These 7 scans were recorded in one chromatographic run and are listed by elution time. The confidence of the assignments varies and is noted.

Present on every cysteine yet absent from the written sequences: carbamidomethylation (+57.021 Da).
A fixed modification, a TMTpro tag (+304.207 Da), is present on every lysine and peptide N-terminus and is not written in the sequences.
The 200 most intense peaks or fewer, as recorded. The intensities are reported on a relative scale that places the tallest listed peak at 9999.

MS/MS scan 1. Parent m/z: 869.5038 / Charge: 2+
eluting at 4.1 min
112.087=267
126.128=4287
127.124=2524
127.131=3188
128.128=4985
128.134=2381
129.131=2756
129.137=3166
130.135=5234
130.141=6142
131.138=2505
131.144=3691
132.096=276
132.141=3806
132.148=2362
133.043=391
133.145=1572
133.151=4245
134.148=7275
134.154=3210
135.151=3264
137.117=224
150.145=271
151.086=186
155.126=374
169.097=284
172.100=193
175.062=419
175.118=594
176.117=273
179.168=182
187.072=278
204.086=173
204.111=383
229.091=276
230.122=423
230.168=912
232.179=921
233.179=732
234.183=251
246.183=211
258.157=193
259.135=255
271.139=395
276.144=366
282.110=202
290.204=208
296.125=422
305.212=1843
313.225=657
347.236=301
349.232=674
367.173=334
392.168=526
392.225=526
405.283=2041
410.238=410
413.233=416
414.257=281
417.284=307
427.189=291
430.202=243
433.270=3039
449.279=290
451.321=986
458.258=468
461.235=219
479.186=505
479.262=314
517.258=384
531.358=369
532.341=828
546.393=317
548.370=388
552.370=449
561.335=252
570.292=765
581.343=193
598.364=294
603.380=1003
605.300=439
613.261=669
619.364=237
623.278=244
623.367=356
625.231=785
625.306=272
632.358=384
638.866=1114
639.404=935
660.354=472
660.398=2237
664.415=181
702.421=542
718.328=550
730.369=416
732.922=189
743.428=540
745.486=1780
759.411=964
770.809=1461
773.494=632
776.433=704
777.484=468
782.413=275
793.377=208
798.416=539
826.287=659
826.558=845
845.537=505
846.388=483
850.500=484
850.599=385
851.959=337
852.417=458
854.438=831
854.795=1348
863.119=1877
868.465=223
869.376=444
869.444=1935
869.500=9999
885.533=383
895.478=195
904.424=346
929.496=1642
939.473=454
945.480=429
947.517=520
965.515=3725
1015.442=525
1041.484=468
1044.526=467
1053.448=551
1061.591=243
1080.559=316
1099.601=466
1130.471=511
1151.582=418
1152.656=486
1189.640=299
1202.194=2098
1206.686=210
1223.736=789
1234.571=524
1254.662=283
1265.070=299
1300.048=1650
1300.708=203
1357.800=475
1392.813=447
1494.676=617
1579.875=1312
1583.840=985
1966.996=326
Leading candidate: QVAGLPNN[+0.9840]STK
Est. probability: 75%
Other candidates: QVAGLPN[+0.9840]NSTK (prob. 25%)
Measured neutral mass: 1736.993 Da
Labelled peaks under the best match: reporter ion 126.128, reporter ion 127.124, reporter ion 127.131, reporter ion 128.128, reporter ion 128.134, reporter ion 129.131, reporter ion 129.137, reporter ion 130.135, reporter ion 130.141, reporter ion 131.138, reporter ion 131.144, reporter ion 132.141, reporter ion 132.148, reporter ion 133.145, reporter ion 133.151, reporter ion 134.148, reporter ion 134.154, reporter ion 135.151, intact tag 305.212, a1 405.283, b1 433.270, y1 451.321, b2 532.341, y2 552.370, b3 603.380, y3 639.404, b4 660.398, a5 745.486, b5 773.494, p^2 869.500, y6-H2O 947.517, y6 965.515, y7-NH3 1061.591, b8 1099.601, y9-NH3 1189.640, y9 1206.686

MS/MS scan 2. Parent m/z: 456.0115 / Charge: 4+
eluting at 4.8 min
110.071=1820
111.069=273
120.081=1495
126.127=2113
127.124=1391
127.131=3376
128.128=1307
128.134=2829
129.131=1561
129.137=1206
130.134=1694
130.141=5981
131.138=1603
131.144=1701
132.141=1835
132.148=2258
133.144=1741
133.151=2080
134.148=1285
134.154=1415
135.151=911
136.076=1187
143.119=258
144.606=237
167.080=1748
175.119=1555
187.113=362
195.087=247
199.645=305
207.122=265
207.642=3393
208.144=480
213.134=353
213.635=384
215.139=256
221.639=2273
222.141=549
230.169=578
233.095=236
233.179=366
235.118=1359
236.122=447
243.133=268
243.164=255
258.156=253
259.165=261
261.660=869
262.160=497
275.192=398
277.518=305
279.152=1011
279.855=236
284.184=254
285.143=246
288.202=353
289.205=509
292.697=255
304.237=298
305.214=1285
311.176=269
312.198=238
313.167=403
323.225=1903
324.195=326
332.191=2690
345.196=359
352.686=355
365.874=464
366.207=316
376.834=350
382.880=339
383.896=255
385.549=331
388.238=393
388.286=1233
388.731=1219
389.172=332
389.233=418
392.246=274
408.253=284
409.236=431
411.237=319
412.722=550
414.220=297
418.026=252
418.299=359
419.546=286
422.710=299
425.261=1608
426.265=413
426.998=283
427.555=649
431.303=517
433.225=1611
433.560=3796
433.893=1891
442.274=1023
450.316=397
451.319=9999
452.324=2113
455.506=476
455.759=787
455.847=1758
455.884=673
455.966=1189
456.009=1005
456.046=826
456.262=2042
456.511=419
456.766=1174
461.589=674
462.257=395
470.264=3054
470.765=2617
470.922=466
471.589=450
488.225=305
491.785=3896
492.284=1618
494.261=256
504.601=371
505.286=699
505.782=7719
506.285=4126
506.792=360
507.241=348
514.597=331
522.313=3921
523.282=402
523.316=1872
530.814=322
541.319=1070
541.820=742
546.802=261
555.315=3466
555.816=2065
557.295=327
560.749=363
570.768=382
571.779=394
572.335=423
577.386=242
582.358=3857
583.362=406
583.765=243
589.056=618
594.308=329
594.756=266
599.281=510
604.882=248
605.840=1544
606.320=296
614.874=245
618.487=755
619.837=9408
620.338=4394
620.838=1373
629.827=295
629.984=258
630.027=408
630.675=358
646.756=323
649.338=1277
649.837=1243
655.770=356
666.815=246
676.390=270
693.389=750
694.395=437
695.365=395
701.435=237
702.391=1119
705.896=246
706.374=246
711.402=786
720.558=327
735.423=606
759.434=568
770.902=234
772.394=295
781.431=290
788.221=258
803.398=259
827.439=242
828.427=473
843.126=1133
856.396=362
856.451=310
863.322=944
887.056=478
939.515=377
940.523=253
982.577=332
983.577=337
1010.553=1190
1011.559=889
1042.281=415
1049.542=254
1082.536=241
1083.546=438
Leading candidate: RSDLYAVEMK at M+1
Est. probability: 99%
Other candidates: none close
Elemental formula: C68[13C]14H136N16[15N]4O23S
Backbone bonds with an ion: 7 of 9
Measured neutral mass: 1820.017 Da (M+1 peak)
Labelled peaks: reporter ion 126.127, reporter ion 127.124, reporter ion 127.131, reporter ion 128.128, reporter ion 128.134, reporter ion 129.131, reporter ion 129.137, reporter ion 130.134, reporter ion 130.141, reporter ion 131.138, reporter ion 131.144, reporter ion 132.141, reporter ion 132.148, reporter ion 133.144, reporter ion 133.151, reporter ion 134.148, reporter ion 134.154, reporter ion 135.151, imm(Y) 136.076, intact tag 305.214, b3^2 332.191, b4^2 388.731, b4^2 isotope 389.233, y1 451.319, y1 isotope 452.324, p^4 455.759, b5^2 470.264, b5^2 isotope 470.765, b6^2 505.782, b6^2 isotope 506.285, b6^2 2nd isotope 506.792, b7-NH3^2 546.802, b7^2 555.315, b7^2 isotope 555.816, y2 582.358, y2 isotope 583.362, b8^2 619.837, b8^2 isotope 620.338, b8^2 2nd isotope 620.838, y3-H2O 693.389, y3-H2O isotope 694.395, y3 711.402, b4-NH3 759.434, b5 939.515, b5 isotope 940.523, b6 1010.553, b6 isotope 1011.559

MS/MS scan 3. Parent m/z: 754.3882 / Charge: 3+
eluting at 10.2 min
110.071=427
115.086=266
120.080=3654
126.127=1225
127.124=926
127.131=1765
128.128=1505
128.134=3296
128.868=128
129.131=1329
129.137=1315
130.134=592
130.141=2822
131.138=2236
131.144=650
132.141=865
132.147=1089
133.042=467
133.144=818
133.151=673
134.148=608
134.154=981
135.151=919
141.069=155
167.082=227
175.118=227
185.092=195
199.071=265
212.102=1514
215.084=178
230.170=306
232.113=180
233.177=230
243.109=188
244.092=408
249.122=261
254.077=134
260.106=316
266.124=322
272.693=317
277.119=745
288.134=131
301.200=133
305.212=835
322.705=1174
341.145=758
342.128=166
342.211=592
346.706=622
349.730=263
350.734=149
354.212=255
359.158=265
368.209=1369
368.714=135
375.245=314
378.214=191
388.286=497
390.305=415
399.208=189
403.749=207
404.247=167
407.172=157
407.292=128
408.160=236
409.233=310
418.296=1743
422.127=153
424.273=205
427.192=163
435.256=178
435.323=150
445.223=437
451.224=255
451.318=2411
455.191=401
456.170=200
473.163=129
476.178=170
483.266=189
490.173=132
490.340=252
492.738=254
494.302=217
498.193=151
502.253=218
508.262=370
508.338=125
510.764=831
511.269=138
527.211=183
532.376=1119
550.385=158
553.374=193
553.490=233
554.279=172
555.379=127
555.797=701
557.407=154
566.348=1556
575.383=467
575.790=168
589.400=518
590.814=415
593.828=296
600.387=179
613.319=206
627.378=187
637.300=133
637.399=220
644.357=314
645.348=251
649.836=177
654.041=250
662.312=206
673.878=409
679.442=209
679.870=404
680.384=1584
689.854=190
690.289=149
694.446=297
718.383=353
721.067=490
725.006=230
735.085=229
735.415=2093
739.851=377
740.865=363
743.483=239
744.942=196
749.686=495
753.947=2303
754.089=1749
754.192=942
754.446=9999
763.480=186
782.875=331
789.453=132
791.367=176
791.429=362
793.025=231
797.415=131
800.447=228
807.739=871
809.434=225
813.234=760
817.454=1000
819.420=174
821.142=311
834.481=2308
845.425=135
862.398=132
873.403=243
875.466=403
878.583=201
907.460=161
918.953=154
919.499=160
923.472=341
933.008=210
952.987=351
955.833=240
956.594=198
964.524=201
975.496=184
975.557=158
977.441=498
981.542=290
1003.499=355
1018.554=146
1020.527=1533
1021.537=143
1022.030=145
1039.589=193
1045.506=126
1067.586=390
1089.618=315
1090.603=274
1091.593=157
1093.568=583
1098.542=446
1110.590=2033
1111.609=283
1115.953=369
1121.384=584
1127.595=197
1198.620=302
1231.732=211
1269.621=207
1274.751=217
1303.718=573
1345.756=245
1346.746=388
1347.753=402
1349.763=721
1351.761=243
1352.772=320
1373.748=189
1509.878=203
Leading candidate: LR[+0.9840]CVFEMPNENDK
Est. probability: 90%
Other candidates: none close
Elemental formula: C85[13C]14H159N21[15N]4O30S2
Error: -2.2 ppm
Backbone bonds with an ion: 12 of 12
Measured neutral mass: 2260.143 Da
Labelled peaks: imm(F) 120.080, reporter ion 126.127, reporter ion 127.124, reporter ion 127.131, reporter ion 128.128, reporter ion 128.134, reporter ion 129.131, reporter ion 129.137, reporter ion 130.134, reporter ion 130.141, reporter ion 131.138, reporter ion 131.144, reporter ion 132.141, reporter ion 132.147, imm(C(cam)) 133.042, reporter ion 133.144, reporter ion 133.151, reporter ion 134.148, reporter ion 134.154, reporter ion 135.151, internal PN 212.102, internal CV-CO 232.113, internal NE 244.092, internal FE-CO 249.122, internal CV 260.106, internal FE 277.119, intact tag 305.212, internal PNE 341.145, b3^2 368.209, b3^2 isotope 368.714, a1 390.305, internal CVF 407.172, internal FEM 408.160, b4-NH3^2 409.233, b1 418.296, y1 451.318, internal NEND 473.163, y6-NH3^2 502.253, y6^2 510.764, y6^2 isotope 511.269, b6^2 555.797, y2 566.348, b2 575.383, y3 680.384, b3-NH3 718.383, b3 735.415, b10-NH3^2 782.875, y4-H2O 791.429, y4 809.434, b4-NH3 817.454, b4 834.481, y5 923.472, b5-NH3 964.524, b5 981.542, y6-NH3 1003.499, y6 1020.527, y6 isotope 1021.537, b6-NH3 1093.568, b6 1110.590

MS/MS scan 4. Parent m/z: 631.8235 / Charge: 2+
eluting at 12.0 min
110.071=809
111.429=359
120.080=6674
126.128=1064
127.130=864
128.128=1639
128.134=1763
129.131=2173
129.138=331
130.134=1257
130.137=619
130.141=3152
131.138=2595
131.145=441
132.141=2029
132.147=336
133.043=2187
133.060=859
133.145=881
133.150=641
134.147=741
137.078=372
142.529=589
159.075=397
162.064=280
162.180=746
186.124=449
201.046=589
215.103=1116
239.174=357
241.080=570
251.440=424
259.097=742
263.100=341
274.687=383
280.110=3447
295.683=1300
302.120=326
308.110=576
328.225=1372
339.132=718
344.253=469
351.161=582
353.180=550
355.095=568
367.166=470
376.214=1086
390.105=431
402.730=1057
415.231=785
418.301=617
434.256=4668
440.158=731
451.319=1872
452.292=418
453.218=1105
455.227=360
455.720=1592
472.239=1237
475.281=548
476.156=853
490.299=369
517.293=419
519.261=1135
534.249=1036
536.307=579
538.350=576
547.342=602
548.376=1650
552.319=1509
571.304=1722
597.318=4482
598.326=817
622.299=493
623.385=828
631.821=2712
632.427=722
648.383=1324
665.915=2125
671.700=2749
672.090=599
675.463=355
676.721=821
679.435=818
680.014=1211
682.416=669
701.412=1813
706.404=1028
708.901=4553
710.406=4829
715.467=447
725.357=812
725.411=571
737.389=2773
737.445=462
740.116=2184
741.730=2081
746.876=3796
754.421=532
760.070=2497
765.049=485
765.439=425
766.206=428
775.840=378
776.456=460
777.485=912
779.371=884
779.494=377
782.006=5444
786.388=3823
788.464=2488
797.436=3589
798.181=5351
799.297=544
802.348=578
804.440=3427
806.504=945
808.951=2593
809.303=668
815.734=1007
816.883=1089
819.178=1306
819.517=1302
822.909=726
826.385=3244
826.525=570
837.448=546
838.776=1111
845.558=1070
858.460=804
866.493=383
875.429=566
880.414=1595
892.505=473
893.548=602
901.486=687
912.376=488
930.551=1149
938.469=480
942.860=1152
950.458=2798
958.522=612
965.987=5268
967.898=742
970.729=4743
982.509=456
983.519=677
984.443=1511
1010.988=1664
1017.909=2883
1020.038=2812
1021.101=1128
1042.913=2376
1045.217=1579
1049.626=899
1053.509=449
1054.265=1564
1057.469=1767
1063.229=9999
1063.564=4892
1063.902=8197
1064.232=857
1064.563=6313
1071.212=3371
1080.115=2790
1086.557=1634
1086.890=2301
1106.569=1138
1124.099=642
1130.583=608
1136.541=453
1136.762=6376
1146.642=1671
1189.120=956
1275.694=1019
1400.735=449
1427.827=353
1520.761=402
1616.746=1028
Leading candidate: EYLLCFN
Est. probability: 55%
Other candidates: none close
Measured neutral mass: 1261.632 Da
Labelled peaks: imm(F) 120.080, reporter ion 126.128, reporter ion 127.130, reporter ion 128.128, reporter ion 128.134, reporter ion 129.131, reporter ion 129.138, reporter ion 130.134, reporter ion 130.137, reporter ion 130.141, reporter ion 131.138, reporter ion 131.145, reporter ion 132.141, reporter ion 132.147, imm(C(cam)) 133.043, reporter ion 133.145, reporter ion 133.150, reporter ion 134.147, y2-NH3 263.100, b1 434.256, y3 440.158, b2 597.318, b2 isotope 598.326, p^2 631.821, a3 682.416, b3 710.406, b5 983.519, b6 1130.583

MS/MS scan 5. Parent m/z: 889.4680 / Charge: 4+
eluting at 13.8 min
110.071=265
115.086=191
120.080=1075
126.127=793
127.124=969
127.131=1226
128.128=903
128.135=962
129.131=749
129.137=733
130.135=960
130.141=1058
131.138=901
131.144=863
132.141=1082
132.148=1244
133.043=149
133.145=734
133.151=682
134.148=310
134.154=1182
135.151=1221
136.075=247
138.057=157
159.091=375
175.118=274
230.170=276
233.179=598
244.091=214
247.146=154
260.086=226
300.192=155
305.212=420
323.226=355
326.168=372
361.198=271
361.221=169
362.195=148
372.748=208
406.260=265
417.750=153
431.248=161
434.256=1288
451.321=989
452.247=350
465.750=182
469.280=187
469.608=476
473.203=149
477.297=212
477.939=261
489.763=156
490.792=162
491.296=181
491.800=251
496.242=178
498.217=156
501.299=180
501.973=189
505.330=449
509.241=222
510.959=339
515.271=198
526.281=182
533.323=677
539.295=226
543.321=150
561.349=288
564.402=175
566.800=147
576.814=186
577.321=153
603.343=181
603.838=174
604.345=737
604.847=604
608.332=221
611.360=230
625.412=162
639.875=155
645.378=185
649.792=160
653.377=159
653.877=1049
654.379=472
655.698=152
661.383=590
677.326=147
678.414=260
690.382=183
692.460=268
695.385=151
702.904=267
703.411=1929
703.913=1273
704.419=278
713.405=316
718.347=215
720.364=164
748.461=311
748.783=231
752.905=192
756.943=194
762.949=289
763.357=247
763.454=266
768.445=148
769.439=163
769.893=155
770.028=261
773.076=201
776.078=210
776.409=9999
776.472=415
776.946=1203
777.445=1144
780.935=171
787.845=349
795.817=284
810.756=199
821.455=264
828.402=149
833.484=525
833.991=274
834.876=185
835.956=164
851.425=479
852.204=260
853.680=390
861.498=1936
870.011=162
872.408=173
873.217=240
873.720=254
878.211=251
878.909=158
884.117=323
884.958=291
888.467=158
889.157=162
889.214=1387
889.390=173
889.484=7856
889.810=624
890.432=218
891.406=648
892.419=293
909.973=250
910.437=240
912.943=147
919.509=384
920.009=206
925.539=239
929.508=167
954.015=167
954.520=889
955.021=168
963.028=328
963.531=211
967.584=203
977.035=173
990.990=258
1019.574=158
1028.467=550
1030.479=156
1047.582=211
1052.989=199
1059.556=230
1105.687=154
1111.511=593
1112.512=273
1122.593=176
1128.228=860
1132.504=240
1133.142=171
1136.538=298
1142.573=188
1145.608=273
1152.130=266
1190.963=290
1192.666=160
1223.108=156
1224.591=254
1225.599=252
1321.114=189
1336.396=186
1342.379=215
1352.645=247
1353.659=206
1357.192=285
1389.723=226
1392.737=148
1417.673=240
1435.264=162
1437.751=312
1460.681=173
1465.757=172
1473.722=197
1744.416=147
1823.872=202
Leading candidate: DKEPEVVFIGDSLVQLM[+15.9949]HQCEIWR at M+2
Est. probability: 99%
Other candidates: none close
Elemental formula: C146[13C]14H252N36[15N]4O46S2
Backbone bonds with an ion: 15 of 23
Measured neutral mass: 3553.843 Da (M+2 peak)
Labelled peaks: imm(H) 110.071, imm(F) 120.080, reporter ion 126.127, reporter ion 127.124, reporter ion 127.131, reporter ion 128.128, reporter ion 128.135, reporter ion 129.131, reporter ion 129.137, reporter ion 130.135, reporter ion 130.141, reporter ion 131.138, reporter ion 131.144, reporter ion 132.141, reporter ion 132.148, imm(C(cam)) 133.043, reporter ion 133.145, reporter ion 133.151, reporter ion 134.148, reporter ion 134.154, reporter ion 135.151, imm(W) 159.091, y1 175.118, internal GDS 260.086, internal SLV 300.192, intact tag 305.212, internal PEV 326.168, y2 361.198, b3^2 491.296, b3^2 isotope 491.800, b5^2 604.345, b5^2 isotope 604.847, b6^2 653.877, b6^2 isotope 654.379, b7^2 703.411, b7^2 isotope 703.913, b7^2 2nd isotope 704.419, y5 763.357, b8^2 776.946, b8^2 isotope 777.445, b9^2 833.484, b9^2 isotope 833.991, y6 891.406, b11^2 919.509, b11^2 isotope 920.009, b12-H2O^2 954.015, b12-NH3^2 954.520, b12-NH3^2 isotope 955.021, b12^2 963.028, b12^2 isotope 963.531, b13^2 1019.574, y7 1028.467, y8-CH4SO 1111.511, y8-CH4SO isotope 1112.512, b15^2 1133.142, y9-CH4SO 1224.591, y9-CH4SO isotope 1225.599, y10-CH4SO 1352.645, y10-CH4SO isotope 1353.659, y15-CH4SO 1823.872

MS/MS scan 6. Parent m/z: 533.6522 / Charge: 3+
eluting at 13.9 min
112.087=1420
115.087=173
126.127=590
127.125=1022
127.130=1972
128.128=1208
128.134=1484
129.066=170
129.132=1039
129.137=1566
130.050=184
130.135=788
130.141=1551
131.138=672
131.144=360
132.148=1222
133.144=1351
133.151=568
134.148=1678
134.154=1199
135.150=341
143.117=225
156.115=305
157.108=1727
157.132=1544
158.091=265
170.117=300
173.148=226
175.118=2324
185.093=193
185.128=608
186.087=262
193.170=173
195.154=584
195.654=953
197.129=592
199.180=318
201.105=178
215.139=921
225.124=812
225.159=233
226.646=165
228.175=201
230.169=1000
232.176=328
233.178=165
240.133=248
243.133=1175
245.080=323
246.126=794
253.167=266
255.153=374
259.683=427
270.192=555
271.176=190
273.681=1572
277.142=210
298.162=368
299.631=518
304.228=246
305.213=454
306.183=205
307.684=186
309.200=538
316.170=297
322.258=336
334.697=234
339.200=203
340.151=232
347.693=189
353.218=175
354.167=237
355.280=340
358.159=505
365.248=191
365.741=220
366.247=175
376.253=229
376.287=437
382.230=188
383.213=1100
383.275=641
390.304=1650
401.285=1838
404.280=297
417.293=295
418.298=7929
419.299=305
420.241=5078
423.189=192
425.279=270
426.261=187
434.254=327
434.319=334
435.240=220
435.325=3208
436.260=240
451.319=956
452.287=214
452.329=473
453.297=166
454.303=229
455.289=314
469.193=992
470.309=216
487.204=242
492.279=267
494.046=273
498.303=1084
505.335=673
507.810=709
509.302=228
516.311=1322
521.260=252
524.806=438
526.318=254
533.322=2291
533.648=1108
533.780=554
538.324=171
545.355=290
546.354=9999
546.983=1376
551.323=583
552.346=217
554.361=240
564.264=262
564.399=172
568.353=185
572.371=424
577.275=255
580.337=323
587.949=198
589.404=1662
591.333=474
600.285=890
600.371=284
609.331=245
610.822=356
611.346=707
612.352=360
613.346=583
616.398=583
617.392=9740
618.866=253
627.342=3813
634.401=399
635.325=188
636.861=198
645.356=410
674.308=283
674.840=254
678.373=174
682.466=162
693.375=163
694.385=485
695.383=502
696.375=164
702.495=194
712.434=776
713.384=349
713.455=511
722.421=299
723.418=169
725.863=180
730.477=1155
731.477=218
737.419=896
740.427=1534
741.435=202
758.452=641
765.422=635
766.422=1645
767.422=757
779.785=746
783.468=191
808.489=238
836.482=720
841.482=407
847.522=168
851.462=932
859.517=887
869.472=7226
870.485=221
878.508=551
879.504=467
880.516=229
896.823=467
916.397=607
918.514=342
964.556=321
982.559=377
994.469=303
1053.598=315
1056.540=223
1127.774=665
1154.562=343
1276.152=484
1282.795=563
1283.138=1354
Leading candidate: no peptide assigned
Measured neutral mass: 1597.935 Da

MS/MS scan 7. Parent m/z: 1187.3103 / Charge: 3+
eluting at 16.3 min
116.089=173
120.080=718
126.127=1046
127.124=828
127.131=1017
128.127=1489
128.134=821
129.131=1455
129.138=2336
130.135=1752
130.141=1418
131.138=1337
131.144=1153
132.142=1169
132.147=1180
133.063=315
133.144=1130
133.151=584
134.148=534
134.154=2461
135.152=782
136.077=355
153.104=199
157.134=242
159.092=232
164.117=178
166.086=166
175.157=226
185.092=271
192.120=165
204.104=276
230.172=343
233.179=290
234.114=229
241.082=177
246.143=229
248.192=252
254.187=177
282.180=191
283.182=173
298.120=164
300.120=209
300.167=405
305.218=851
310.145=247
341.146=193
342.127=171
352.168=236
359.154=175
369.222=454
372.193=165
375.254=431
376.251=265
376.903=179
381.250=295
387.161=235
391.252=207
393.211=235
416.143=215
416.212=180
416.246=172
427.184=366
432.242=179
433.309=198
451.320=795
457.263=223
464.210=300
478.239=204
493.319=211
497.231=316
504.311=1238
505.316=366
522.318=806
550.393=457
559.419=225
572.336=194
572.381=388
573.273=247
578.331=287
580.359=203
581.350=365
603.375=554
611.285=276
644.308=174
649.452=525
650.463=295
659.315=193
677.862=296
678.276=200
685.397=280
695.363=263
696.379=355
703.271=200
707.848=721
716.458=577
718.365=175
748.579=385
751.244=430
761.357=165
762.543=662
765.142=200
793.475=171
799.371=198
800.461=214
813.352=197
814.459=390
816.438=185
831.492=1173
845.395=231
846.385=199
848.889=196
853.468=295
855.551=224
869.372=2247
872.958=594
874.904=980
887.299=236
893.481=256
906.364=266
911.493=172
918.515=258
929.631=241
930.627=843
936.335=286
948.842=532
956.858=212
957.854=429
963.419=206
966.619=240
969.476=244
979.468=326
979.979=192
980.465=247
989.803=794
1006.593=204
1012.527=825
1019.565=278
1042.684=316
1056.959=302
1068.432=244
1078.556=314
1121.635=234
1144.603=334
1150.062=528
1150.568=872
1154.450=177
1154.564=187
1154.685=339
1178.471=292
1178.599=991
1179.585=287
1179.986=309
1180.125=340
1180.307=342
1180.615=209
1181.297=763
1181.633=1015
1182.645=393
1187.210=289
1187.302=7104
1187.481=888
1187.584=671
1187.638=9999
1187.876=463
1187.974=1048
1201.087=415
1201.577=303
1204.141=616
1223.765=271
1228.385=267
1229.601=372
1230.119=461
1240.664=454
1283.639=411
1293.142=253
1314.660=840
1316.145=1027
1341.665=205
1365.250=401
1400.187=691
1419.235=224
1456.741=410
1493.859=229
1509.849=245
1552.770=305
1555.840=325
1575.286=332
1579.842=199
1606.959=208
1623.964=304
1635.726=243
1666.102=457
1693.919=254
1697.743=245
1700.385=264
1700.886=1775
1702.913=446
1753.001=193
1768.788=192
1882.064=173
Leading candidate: AQVIDLQAEGYWEELLDTTQPAIVVK, carrying a sodium ion in place of a proton (+21.982 Da) at an undetermined site
Est. probability: 40%
Other candidates: none close
Measured neutral mass: 3558.909 Da
Labelled peaks: reporter ion 126.127, reporter ion 127.124, reporter ion 127.131, reporter ion 128.127, reporter ion 128.134, reporter ion 129.131, reporter ion 129.138, reporter ion 130.135, reporter ion 130.141, reporter ion 131.138, reporter ion 131.144, reporter ion 132.142, reporter ion 132.147, reporter ion 133.144, reporter ion 133.151, reporter ion 134.148, reporter ion 134.154, reporter ion 135.152, imm(Y) 136.077, imm(W) 159.092, b1 376.251, y1-H2O 433.309, y1 451.320, b2 504.311, b2 isotope 505.316, y2 550.393, b3 603.375, y3 649.452, b4 716.458, y4 762.543, b5-NH3 814.459, b5 831.492, y6 930.627, y17^2 1144.603, p-H2O^3 1181.297, p-H2O^3 isotope 1181.633, p^3 1187.302, p^3 isotope 1187.638, p^3 2nd isotope 1187.974, y11-NH3 1493.859, y12-NH3 1606.959, y12 1623.964, y13 1753.001, y14 1882.064

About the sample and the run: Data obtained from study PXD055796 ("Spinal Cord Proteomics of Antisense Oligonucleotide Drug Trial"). Species: Homo sapiens. Recorded for this sample: run type: fraction series; material: spinal cord tissue; extract: high-pH reversed-phase peptide fraction; fraction: 86. Cleaved with trypsin. MS2 spectra: HCD, acquired on Orbitrap Astral.